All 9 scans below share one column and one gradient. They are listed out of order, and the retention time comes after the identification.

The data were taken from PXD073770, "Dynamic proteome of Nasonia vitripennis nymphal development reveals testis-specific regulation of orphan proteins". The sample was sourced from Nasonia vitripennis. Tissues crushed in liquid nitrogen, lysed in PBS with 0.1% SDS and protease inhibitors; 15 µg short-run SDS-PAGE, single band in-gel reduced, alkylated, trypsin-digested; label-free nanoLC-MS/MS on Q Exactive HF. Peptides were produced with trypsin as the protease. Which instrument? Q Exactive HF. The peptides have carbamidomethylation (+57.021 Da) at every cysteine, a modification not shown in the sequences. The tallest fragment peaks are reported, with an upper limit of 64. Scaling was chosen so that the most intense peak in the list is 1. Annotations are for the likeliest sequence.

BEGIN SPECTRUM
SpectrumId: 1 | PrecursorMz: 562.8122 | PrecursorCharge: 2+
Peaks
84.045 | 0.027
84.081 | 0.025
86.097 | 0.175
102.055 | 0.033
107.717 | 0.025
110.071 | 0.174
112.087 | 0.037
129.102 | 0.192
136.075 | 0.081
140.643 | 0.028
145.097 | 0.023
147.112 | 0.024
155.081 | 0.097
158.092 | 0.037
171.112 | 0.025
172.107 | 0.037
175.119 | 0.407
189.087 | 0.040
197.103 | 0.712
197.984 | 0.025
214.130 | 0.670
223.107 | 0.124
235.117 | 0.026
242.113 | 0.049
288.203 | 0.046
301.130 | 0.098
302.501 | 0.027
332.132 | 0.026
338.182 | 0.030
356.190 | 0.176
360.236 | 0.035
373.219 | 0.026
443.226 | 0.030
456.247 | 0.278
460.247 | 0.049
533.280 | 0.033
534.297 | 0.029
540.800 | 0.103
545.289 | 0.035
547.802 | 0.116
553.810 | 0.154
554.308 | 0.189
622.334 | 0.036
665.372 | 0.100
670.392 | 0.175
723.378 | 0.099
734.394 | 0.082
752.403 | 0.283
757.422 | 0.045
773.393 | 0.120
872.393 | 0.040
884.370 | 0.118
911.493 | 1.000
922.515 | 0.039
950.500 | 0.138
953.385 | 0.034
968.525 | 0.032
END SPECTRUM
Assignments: 86.097: immonium L/I, 112.087: immonium R-NH3, 155.081: int PG, 158.092: y1-NH3, 175.119: y1, 197.103: b2-NH3, 214.130: b2, 242.113: int PGS, 356.190: y3-NH3, 373.219: y3, 443.226: y4-NH3, 456.247: y9++, 460.247: y4, 534.297: y10++, 553.810: precursor-H2O++, 554.308: precursor-H2O++ 13C, 665.372: b7, 670.392: y6, 734.394: b8-H2O, 752.403: b8, 757.422: y7, 911.493: y9, 922.515: a10, 950.500: b10
Possible identities:
- GRPGSPLSPTR - 99%
Recorded at 18.1 min

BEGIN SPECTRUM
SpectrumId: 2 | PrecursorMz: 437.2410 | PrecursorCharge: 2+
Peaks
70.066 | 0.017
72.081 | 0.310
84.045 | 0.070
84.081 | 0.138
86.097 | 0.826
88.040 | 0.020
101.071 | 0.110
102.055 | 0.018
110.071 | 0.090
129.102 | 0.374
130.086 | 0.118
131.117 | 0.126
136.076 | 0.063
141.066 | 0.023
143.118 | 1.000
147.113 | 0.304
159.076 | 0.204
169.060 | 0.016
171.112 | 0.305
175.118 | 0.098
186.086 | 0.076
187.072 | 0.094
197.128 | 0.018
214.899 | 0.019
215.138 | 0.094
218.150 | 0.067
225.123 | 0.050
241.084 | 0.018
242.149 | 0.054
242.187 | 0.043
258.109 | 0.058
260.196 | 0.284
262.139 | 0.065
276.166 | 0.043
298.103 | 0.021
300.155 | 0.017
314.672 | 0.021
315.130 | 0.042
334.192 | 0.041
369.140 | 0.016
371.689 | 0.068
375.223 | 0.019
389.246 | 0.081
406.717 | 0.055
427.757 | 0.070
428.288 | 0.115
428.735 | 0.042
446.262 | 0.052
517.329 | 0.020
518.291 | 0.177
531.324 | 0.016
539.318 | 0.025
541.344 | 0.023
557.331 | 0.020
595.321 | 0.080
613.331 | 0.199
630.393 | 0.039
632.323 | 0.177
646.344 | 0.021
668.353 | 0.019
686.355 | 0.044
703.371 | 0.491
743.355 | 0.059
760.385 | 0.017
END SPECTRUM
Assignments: 72.081: immonium V, 84.045: immonium E-H2O, 86.097: immonium L/I, 101.071: immonium Q, 102.055: immonium E, 143.118: a2, 171.112: b2, 175.118: y1, 186.086: int GQ, 197.128: int IT-H2O, 215.138: int IT, 258.109: int QE, 276.166: y2, 314.672: y5-H2O++, 315.130: int GQE, 389.246: y3, 518.291: y4, 646.344: y5, 703.371: y6
Possible identities:
- AVGQEITR - 90%
Another precursor seems to contribute: IQGEALDK, 2+, precursor 437.24. Ions: 147.113: y1, 242.149: b2, 262.139: y2, 375.223: y3, 446.262: y4, 632.323: y6, 760.385: y7
Recorded at 18.7 min

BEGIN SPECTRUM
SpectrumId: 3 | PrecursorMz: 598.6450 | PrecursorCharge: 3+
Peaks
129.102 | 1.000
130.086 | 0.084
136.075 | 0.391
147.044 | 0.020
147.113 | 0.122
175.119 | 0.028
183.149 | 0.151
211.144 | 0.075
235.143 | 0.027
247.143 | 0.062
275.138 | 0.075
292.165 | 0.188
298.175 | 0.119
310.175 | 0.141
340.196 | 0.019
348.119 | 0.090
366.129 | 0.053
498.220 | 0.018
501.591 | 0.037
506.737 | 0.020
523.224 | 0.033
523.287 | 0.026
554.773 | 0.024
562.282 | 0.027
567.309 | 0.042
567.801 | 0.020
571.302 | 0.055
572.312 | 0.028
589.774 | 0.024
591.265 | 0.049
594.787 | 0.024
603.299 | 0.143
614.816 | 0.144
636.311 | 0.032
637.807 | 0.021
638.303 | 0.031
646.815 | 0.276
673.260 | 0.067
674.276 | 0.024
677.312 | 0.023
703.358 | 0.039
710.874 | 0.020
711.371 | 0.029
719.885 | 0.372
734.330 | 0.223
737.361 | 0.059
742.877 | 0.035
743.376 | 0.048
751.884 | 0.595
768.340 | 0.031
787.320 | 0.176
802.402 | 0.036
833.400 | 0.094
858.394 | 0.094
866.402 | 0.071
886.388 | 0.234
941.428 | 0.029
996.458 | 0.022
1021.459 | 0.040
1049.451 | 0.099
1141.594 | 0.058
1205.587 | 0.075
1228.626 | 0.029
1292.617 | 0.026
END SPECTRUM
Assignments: 136.075: immonium Y, 175.119: y1, 275.138: b2-NH3, 292.165: b2, 298.175: int PIS, 340.196: int PNK, 501.591: y13+++, 523.224: y4, 554.773: y9++, 571.302: b10-NH3++, 572.312: b5-NH3, 594.787: y10-NH3++, 603.299: y10++, 614.816: y11-CH4SO++, 636.311: y5, 637.807: y11-H2O++, 638.303: y11-NH3++, 646.815: y11++, 703.358: y12++, 719.885: y13-CH4SO++, 737.361: y6, 742.877: y13-H2O++, 743.376: y13-NH3++, 751.884: y13++, 802.402: y7-CH4SO, 866.402: y7, 1141.594: b10-NH3, 1205.587: y10, 1228.626: y11-CH4SO, 1292.617: y11
Possible identities:
- YKPISPNKETLNSM[+15.9949]R - 99%
Recorded at 22.0 min

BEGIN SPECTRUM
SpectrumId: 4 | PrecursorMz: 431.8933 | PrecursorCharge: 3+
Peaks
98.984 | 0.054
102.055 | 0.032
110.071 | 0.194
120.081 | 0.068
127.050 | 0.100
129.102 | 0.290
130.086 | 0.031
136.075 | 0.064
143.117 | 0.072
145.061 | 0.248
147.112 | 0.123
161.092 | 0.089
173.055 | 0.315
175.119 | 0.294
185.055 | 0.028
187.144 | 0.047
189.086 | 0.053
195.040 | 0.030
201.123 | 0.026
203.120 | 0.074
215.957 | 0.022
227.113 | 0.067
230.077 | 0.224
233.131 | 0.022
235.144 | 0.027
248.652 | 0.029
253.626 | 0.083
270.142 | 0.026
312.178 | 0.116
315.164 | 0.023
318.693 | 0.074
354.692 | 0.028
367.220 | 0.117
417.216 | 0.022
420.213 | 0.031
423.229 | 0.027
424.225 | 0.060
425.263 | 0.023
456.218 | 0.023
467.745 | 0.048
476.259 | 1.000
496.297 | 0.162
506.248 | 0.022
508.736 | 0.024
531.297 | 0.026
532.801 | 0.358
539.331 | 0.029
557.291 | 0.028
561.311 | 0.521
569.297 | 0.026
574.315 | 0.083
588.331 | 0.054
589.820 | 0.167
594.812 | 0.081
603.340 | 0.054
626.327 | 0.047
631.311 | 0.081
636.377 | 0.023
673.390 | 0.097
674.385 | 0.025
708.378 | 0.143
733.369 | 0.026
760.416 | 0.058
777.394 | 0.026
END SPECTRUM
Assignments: 110.071: immonium H, 145.061: a2, 173.055: b2, 175.119: y1, 201.123: int LS, 230.077: b3, 248.652: y4++, 312.178: y2, 315.164: int GGLS, 354.692: y6++, 424.225: y7-NH3++, 425.263: y3, 456.218: int SRPD, 467.745: y8-NH3++, 476.259: y8++, 496.297: y4, 532.801: y9++, 561.311: y10++, 589.820: y11++, 708.378: y6
Possible identities:
- DGGLSRPDAIHR - 99%
Recorded at 20.8 min

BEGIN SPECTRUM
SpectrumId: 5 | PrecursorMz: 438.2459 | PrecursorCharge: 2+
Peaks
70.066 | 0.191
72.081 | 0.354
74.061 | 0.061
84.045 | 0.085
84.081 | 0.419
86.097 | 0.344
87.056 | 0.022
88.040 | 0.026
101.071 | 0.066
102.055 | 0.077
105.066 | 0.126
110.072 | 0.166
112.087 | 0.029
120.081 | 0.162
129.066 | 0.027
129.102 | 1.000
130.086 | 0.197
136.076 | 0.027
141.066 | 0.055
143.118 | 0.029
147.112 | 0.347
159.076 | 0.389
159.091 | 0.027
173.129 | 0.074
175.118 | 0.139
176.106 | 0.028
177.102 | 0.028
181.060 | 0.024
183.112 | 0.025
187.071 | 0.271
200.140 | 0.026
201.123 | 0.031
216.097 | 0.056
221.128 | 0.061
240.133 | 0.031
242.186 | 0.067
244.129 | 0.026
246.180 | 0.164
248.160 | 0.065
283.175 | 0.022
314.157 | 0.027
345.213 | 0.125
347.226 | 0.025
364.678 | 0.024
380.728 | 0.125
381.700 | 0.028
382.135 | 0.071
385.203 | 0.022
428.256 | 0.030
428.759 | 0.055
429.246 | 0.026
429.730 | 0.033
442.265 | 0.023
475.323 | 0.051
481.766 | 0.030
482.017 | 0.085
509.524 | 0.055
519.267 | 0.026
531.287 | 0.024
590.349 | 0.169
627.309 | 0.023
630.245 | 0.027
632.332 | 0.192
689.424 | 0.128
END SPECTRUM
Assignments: 72.081: immonium V, 74.061: immonium T, 84.081: immonium K-NH3, 88.040: a1, 129.102: y1-H2O, 130.086: y1-NH3, 147.112: y1, 159.076: a2, 187.071: b2, 248.160: y2, 345.213: y6++, 347.226: y3, 380.728: y7++, 429.730: precursor-NH3++, 442.265: int VDKV, 475.323: y4, 590.349: y5, 689.424: y6
Possible identities:
- DAVDKVTK - 99%
Recorded at 11.3 min

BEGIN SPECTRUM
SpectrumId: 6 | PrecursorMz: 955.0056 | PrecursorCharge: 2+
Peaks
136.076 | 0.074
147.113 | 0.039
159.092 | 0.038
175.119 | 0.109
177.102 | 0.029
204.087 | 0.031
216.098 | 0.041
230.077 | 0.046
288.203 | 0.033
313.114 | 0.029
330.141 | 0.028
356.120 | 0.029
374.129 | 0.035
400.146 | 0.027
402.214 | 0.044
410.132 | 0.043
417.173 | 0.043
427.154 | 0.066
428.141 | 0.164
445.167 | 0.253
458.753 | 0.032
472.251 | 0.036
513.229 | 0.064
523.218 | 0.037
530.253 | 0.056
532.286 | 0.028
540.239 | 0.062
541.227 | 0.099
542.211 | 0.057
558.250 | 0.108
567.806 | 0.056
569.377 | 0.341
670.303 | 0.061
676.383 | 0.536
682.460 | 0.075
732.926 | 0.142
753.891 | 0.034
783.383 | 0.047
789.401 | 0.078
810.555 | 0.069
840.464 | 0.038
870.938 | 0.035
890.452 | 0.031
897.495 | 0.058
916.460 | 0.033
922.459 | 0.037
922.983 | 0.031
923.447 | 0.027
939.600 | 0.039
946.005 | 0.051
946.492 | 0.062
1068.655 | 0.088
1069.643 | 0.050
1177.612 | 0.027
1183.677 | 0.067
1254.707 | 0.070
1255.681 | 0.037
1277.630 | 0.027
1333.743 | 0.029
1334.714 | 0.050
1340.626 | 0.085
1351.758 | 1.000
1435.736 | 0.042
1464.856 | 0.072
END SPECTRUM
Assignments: 175.119: y1, 216.098: int SGA, 230.077: b2, 288.203: y2, 330.141: int NSGA, 356.120: b4-H2O, 374.129: b4, 417.173: a5, 427.154: b5-H2O, 428.141: b5-NH3, 445.167: b5, 530.253: a6, 540.239: b6-H2O, 541.227: b6-NH3, 542.211: int PADEE, 558.250: b6, 569.377: y5, 670.303: int PADEEK, 676.383: y12++, 682.460: y6, 732.926: y13++, 810.555: y7, 840.464: y16++, 897.495: y17++, 939.600: y8, 946.005: precursor-H2O++, 946.492: precursor-NH3++, 1068.655: y9, 1183.677: y10, 1254.707: y11, 1333.743: y12-H2O, 1334.714: y12-NH3, 1340.626: b13, 1351.758: y12, 1464.856: y13
Possible identities:
- DNSGALPADEEKIPALLR - 99%
Recorded at 67.3 min

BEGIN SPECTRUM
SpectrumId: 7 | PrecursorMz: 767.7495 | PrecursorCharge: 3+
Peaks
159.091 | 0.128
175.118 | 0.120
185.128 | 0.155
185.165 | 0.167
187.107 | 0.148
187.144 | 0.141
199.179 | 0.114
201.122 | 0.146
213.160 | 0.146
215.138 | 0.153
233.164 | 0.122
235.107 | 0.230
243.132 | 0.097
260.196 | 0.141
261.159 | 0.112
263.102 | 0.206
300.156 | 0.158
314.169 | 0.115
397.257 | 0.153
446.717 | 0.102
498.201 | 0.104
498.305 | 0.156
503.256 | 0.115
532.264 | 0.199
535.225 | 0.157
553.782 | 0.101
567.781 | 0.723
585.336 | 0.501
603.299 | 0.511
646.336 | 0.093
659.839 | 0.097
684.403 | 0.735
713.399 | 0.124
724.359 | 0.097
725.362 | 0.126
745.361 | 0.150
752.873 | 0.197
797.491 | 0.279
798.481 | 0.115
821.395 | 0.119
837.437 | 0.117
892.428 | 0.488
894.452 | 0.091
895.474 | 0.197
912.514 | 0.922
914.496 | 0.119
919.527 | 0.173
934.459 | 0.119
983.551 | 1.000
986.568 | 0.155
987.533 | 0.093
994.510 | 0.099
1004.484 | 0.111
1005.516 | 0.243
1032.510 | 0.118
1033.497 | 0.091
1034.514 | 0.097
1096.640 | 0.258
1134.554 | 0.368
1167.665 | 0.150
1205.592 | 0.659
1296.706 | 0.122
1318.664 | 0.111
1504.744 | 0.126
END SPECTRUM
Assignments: 185.128: int AL, 185.165: int IV-CO, 187.107: int VS, 213.160: int IV, 215.138: int IE-CO, 233.164: int LF-CO, 243.132: int IE, 260.196: y2, 261.159: int LF, 300.156: int LAD, 314.169: int IEA, 397.257: y3, 446.717: b8++, 498.305: y4, 503.256: b9++, 535.225: b5, 567.781: b10++, 585.336: y5, 603.299: b11++, 659.839: b12++, 684.403: y6, 745.361: b7, 752.873: b14++, 797.491: y7, 892.428: b8, 895.474: y8-NH3, 912.514: y8, 983.551: y9, 1005.516: b9, 1096.640: y10, 1134.554: b10, 1167.665: y11, 1205.592: b11, 1296.706: y12, 1318.664: b12, 1504.744: b14
Possible identities:
- APNDHPLFIEALADIVSTHLK - 99%
Recorded at 86.5 min

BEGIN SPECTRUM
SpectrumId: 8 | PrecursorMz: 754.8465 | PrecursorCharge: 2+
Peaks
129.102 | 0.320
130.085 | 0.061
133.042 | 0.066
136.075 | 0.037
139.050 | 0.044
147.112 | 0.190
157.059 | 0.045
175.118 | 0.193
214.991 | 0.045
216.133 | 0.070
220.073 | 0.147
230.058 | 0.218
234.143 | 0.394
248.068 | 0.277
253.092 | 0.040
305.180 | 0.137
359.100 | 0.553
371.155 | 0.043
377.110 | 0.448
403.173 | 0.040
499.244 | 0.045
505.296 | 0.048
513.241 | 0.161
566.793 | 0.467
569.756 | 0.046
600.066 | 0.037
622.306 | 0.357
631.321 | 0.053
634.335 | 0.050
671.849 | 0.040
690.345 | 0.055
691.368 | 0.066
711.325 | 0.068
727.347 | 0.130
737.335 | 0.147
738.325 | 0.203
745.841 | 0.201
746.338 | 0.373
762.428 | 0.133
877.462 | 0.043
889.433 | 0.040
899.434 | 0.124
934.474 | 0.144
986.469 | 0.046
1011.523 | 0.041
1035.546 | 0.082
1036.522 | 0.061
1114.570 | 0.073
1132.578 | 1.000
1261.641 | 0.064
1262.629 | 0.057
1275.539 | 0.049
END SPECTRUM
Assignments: 129.102: y1-H2O, 130.085: y1-NH3, 133.042: a1, 147.112: y1, 216.133: y2-H2O, 220.073: a2, 230.058: b2-H2O, 234.143: y2, 248.068: b2, 305.180: y3, 359.100: b3-H2O, 371.155: int PTGD, 377.110: b3, 499.244: int PTGDK, 505.296: y5, 566.793: y11++, 622.306: y12-H2O++, 631.321: y12++, 634.335: y6, 745.841: precursor-H2O++, 746.338: precursor-NH3++, 762.428: y7, 877.462: y8, 934.474: y9, 1114.570: y11-H2O, 1132.578: y11, 1261.641: y12, 1275.539: b12
Possible identities:
- CSEPTGDKESLASK - 99%
Recorded at 14.9 min

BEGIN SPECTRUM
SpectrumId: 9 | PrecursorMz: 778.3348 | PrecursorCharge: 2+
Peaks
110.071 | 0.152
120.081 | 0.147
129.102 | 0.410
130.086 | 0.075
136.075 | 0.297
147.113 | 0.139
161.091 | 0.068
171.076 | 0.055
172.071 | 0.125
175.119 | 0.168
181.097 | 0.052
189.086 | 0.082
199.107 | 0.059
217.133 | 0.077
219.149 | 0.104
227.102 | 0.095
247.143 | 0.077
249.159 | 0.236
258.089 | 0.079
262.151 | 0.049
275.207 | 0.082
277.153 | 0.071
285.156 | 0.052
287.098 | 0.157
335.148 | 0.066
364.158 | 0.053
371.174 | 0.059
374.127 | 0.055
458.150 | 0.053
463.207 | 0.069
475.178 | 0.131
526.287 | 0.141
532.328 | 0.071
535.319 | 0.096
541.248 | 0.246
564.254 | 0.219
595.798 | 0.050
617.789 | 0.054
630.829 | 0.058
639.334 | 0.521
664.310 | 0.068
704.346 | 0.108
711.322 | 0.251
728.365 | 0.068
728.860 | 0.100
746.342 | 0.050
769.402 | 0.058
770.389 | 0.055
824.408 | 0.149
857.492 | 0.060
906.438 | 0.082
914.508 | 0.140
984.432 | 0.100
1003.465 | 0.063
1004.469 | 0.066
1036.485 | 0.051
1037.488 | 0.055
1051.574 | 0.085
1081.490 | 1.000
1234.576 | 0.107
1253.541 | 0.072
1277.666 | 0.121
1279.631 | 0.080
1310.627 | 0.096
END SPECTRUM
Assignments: 120.081: immonium F, 161.091: a2, 171.076: b2-H2O, 175.119: y1, 189.086: b2, 287.098: int NGD, 335.148: y2, 371.174: int PCL, 374.127: int SNGD, 458.150: b5-NH3, 463.207: y3, 475.178: b5, 541.248: y8++, 564.254: y4, 711.322: y5, 824.408: y6, 984.432: y7, 1081.490: y8, 1253.541: y10
Possible identities:
- TSNGDPCLFTQCR - 99%
Recorded at 43.5 min